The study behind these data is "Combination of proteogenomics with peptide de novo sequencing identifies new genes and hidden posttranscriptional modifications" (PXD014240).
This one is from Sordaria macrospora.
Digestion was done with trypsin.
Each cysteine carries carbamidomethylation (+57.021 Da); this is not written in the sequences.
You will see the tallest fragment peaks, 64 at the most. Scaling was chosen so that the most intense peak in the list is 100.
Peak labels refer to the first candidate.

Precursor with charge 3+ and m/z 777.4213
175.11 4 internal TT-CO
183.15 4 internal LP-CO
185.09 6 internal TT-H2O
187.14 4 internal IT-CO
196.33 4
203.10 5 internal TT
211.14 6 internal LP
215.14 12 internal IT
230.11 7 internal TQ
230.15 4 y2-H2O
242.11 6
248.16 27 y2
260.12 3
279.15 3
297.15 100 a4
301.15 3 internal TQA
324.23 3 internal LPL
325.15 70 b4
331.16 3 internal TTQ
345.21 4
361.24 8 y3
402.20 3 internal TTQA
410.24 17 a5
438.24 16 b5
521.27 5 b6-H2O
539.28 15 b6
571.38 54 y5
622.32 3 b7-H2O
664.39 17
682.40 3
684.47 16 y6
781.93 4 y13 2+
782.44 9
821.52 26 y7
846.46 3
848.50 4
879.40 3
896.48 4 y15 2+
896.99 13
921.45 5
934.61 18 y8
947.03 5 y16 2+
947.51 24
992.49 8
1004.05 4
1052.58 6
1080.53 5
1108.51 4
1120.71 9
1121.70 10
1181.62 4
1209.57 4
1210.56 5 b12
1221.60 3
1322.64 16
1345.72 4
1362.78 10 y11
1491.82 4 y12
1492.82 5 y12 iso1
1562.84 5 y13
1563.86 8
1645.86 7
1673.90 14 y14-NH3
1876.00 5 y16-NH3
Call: [Glu->pyro-Glu]-EGGVITTQAENQWLHLPLITK
Confidence: 75%
Precursor neutral mass: 2329.242 Da